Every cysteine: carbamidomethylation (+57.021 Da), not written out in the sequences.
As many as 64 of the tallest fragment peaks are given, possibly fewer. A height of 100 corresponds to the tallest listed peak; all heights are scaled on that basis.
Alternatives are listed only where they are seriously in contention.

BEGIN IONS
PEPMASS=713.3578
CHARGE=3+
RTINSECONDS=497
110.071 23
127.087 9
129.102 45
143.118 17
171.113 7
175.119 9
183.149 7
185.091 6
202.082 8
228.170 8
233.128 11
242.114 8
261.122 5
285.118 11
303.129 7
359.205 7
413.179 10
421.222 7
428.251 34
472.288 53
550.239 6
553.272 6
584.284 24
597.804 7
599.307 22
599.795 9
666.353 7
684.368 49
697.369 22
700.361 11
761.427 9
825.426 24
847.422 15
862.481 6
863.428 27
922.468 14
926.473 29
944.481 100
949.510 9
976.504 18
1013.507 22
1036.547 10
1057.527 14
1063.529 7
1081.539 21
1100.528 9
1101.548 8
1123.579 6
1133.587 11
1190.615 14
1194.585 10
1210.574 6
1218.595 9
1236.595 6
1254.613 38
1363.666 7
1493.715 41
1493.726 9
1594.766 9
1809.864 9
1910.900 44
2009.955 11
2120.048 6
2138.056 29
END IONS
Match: KVTNTTPWEHPYPDLPSR (confident, 99%)
PTMs: none
Theoretical neutral mass: 2137.0593 Da
Precursor mass error: -3.6 ppm
Backbone bonds with an ion: 13 of 17
Precursor neutral mass: 2137.052 Da
Peaks accounted for: 110.071 imm H, 175.119 y1+, 185.091 int(PS), 228.170 b2+, 233.128 int(PY-CO), 261.122 int(PY), 359.205 y3+, 413.179 int(PWE), 472.288 y4+, 550.239 int(PWEH), 597.804 b10++, 666.353 y6-H2O+, 684.368 y6+, 847.422 y7+, 926.473 y8-H2O+, 944.481 y8+, 1057.527 b9+, 1063.529 y9-H2O+, 1081.539 y9+, 1194.585 b10+, 1210.574 y10+, 1493.715 y12+, 1594.766 y13+, 1809.864 y15+, 1910.900 y16+, 2009.955 y17+, 2138.056 precursor+

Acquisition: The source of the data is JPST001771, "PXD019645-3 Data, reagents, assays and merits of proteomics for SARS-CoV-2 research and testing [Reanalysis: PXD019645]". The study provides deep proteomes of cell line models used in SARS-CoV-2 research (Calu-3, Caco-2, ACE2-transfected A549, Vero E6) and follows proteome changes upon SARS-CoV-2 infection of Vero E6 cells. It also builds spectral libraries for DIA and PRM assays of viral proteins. Experimental condition: material: cells. Digested with trypsin. Instrument: Orbitrap Fusion Lumos.